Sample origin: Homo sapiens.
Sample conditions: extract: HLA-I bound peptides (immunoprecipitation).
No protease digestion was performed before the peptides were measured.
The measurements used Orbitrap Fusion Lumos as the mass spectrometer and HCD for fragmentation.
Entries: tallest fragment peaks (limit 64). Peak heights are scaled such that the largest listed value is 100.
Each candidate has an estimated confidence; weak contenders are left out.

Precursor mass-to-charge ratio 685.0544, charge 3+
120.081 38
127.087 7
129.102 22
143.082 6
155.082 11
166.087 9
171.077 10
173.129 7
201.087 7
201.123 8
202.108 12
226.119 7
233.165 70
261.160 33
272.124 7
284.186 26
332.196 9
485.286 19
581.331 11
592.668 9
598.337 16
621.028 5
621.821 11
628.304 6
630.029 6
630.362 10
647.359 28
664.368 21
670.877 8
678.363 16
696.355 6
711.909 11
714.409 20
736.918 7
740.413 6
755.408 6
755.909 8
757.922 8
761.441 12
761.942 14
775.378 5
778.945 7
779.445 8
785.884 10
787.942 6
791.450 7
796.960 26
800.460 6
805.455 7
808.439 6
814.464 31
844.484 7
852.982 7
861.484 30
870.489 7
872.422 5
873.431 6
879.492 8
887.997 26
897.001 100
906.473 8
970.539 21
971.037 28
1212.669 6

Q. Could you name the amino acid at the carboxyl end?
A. The residue is phenylalanine (F).

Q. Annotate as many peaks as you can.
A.
* 120.081 = imm(F)
* 166.087 = y(1)+
* 173.129 = int. SL-CO
* 201.087 = int. AE
* 201.123 = int. SL
* 233.165 = a(2)+
* 261.160 = b(2)+
* 272.124 = int. AEA
* 332.196 = b(3)+
* 581.331 = y(5)+
* 598.337 = y(16)+++
* 647.359 = y(17)+++
* 696.355 = y(6)+
* 711.909 = y(12)++
* 736.918 = b(13)++
* 761.441 = y(13)++
* 761.942 = y(13)++ iso1
* 796.960 = y(14)++
* 844.484 = b(15)++
* 861.484 = y(15)++
* 879.492 = b(16)-NH3++
* 887.997 = b(16)++
* 897.001 = y(16)++
* 970.539 = y(17)++
* 971.037 = y(17)++ iso1

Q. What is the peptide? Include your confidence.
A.
1. LFAEAVQKSRKVDSKSLF: near certain, 99%